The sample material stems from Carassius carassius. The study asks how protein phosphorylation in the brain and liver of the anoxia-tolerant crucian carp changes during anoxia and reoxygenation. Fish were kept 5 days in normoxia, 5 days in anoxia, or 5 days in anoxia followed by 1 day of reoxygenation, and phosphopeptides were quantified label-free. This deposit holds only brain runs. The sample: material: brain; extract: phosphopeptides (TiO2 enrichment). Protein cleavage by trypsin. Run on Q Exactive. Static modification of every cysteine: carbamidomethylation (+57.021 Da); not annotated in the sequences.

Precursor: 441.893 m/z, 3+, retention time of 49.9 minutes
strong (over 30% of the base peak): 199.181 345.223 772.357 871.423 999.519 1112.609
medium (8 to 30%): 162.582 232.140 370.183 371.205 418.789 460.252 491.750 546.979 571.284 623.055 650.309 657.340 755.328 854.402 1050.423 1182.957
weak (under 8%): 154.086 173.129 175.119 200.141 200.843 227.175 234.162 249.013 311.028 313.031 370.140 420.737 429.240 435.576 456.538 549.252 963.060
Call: LIKVDS(ph)QDLGR
Match confidence: 0.99
Next best: -
Modifications: phosphorylation on S6 | Chemical formula: C53H95N16O21P | Cleavages seen: 5 of 10 | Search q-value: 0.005 | Precursor neutral mass: 1322.657 Da
Ions assigned:
| m/z | ion |
|---|---|
| 999.519 | y9-H3PO4 |
| 871.423 | y8-H3PO4 |
| 772.357 | y7-H3PO4 |
| 1112.609 | y10-H3PO4 |
| 345.223 | y3 |
| 199.181 | a2 |
| 232.140 | y2 |
| 460.252 | y4 |
| 571.284 | y5-NH3 |
| 549.252 | y9^2 |
| 175.119 | y1 |
| 227.175 | b2 |